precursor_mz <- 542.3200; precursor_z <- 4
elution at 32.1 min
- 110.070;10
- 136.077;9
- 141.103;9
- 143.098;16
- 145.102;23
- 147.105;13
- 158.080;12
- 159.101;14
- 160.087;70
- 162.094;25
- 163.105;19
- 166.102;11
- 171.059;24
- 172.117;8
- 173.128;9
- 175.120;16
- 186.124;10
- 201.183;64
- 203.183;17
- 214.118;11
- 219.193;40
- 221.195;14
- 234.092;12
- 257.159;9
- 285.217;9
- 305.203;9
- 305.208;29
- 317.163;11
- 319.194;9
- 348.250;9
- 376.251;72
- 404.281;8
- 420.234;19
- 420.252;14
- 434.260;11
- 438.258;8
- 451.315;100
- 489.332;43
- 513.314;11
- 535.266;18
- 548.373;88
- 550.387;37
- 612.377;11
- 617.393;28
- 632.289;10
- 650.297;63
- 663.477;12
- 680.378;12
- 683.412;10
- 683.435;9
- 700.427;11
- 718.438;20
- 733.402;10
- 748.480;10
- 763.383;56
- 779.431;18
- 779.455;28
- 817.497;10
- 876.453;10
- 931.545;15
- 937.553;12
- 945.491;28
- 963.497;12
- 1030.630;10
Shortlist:
* (itraq8)-AIQTVNVQDTELVK(itraq8)	99%
Modified residues: an iTRAQ 8-plex tag on the N-terminus and an iTRAQ 8-plex tag on K14 | Error: -0.4 ppm | Cleavages seen: 10 of 13 | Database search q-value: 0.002 | Protein: Dystonin (Dst, Q91ZU6) | Position in protein: 3464-3477 | Protein's organism: Mus musculus
Fragment ions:
- 110.070;10 "n/a"
- 136.077;9 "n/a"
- 141.103;9 "n/a"
- 143.098;16 "n/a"
- 145.102;23 "n/a"
- 147.105;13 "n/a"
- 158.080;12 "n/a"
- 159.101;14 "n/a"
- 160.087;70 "n/a"
- 162.094;25 "n/a"
- 163.105;19 "n/a"
- 166.102;11 "n/a"
- 171.059;24 "n/a"
- 172.117;8 "n/a"
- 173.128;9 "n/a"
- 175.120;16 "n/a"
- 186.124;10 "n/a"
- 201.183;64 "n/a"
- 203.183;17 "n/a"
- 214.118;11 "n/a"
- 219.193;40 "n/a"
- 221.195;14 "n/a"
- 234.092;12 "n/a"
- 257.159;9 "n/a"
- 285.217;9 "n/a"
- 305.203;9 "n/a"
- 305.208;29 "n/a"
- 317.163;11 "n/a"
- 319.194;9 "n/a"
- 348.250;9 "a1+"
- 376.251;72 "b1+"
- 404.281;8 "n/a"
- 420.234;19 "n/a"
- 420.252;14 "n/a"
- 434.260;11 "n/a"
- 438.258;8 "n/a"
- 451.315;100 "y1+"
- 489.332;43 "b2+"
- 513.314;11 "n/a"
- 535.266;18 "n/a"
- 548.373;88 "n/a"
- 550.387;37 "y2+"
- 612.377;11 "n/a"
- 617.393;28 "b3+"
- 632.289;10 "n/a"
- 650.297;63 "n/a"
- 663.477;12 "y3+"
- 680.378;12 "n/a"
- 683.412;10 "n/a"
- 683.435;9 "n/a"
- 700.427;11 "b4-H2O+"
- 718.438;20 "b4+"
- 733.402;10 "n/a"
- 748.480;10 "n/a"
- 763.383;56 "n/a"
- 779.431;18 "n/a"
- 779.455;28 "n/a"
- 817.497;10 "b5+"
- 876.453;10 "n/a"
- 931.545;15 "b6+"
- 937.553;12 "n/a"
- 945.491;28 "n/a"
- 963.497;12 "n/a"
- 1030.630;10 "b7+"

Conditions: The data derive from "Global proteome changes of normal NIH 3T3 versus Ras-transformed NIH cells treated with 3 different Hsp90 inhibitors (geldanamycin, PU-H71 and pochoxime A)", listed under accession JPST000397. The sample is from Mus musculus. Sample conditions: material: cultured fibroblast cells; time: 24 h treatment; medium: DMEM with 10% fetal bovine serum; mixed in run: normal NIH-3T3 and Ras-transformed NIH-3T3 cells treated with vehicle (DMSO), geldanamycin, PU-H71 or pochoxime A. The digestion used trypsin. Instrument of acquisition: TripleTOF 5600.